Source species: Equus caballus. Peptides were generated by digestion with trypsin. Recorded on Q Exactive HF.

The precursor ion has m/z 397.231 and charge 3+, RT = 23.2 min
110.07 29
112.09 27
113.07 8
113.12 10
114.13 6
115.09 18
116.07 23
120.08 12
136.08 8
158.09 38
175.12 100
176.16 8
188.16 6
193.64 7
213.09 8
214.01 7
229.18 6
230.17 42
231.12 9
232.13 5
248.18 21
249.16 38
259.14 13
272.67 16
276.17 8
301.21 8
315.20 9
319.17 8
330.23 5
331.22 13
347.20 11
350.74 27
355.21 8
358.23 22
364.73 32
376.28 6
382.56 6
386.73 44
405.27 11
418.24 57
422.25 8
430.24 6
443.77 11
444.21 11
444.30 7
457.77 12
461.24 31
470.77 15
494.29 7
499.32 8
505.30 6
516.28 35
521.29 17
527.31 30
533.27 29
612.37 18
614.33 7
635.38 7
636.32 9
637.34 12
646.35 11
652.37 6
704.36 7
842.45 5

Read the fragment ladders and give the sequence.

The precursor at m/z 397.231 with charge 3+ has a neutral mass of 1188.671 Da.

Beginning at water plus a proton (19.018), read the y ions from the C-terminus:
y1 175.12: +156.10 = R
y2 276.17: +101.05 = T
y3 347.20: +71.03 = A
y4 418.24: +71.04 = A
y5 533.27: +115.03 = D
y6 646.35: +113.08 = L/I
From the last y ion to the intact peptide (MH+): 543.33 = a gap that this step does not resolve

Reading, N- to C-terminus: <gap 543.33>LDAATR (unresolved stretches are given as masses). Any L could be I.

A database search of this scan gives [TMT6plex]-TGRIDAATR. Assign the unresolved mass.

543.33 Da is [TMT6plex]-TGR, whose residues add up to 543.333.
Peptide mass: 1188.678 Da (calculated).

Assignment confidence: 0.99
Peak annotations: 175.12 [y1]; 418.24 [y4]; 386.73 [b5++]; 230.17 [tag ion]; 158.09 [y1-NH3]; 527.31 [b3-NH3]; 533.27 [y5]; 112.09 [immonium R-NH3]; 272.67 [b3++]; 331.22 [b1]; 259.14 [y2-NH3]; 457.77 [b7++]; 646.35 [y6]; 347.20 [y3]; 422.25 [b6++]; 276.17 [y2]; 430.24 [y8++]; 842.45 [y8-NH3]